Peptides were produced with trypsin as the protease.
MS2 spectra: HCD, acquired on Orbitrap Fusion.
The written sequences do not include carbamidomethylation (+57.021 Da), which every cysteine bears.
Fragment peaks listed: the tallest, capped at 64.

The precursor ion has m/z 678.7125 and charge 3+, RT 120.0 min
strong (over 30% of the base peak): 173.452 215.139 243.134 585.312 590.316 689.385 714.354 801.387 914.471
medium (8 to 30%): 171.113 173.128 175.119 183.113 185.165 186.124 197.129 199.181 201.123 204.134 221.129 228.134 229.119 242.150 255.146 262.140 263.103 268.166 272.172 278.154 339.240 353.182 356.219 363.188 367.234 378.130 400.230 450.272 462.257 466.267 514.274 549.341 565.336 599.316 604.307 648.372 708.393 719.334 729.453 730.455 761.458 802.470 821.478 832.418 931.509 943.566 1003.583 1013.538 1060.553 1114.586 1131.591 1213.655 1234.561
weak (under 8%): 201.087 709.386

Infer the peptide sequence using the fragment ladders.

The precursor has m/z 678.7125 and charge 3+, which gives a neutral mass of 2033.116 Da.

y series | from C-terminus | start H2O + H+ (19.018):
y1 175.119: +156.101 = R
y2 272.172: +97.053 = P
y3 400.230: +128.058 = Q
y4 514.274: +114.044 = N
y5 585.312: +71.038 = A
y6 714.354: +129.042 = E
y7 801.387: +87.033 = S
y8 914.471: +113.084 = L/I
y9 1013.538: +99.067 = V
y10 1114.586: +101.048 = T
y11 1213.655: +99.069 = V
Last y ion to MH+: 820.47 = a gap that this step does not resolve

We read the b series from the N-terminus, starting from a proton (1.007):
b2 243.134: +242.127 = a gap that may be E + L/I, or K + N (this step gives no order)
b3 356.219: +113.085 = L/I
b ion 708.393: +352.174 = a gap that this step does not resolve
b ion 821.478: +113.085 = L/I

Putting the steps together: [242.127]L[352.174]LVTVLSEANQPR. This is not a full sequence. I and L are not distinguished.

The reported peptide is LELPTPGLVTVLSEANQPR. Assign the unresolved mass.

242.127 Da is LE, whose residues add up to 242.127.
352.174 Da is PTPG, whose residues add up to 352.175.
The whole peptide comes to 2033.116 Da, against 2033.116 measured.

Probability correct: 0.99
Explained peaks:
y7	801.387
b2	243.134
y8	914.471
a2	215.139
y5	585.312
y6	714.354
int. VT	201.123
y2	272.172
y10	1114.586
int. PGL	268.166
int. GL	171.113
int. PGLV	367.234
y9	1013.538
int. VT-CO	173.128
y4	514.274
y1	175.119
b8	821.478
y2-NH3	255.146
y11	1213.655
b3	356.219
int. PTPGLV	565.336
b7	708.393
y3	400.230
int. PTPGL	466.267
int. VT-H2O	183.113
int. PTPG	353.182
b10-H2O	1003.583
int. EA	201.087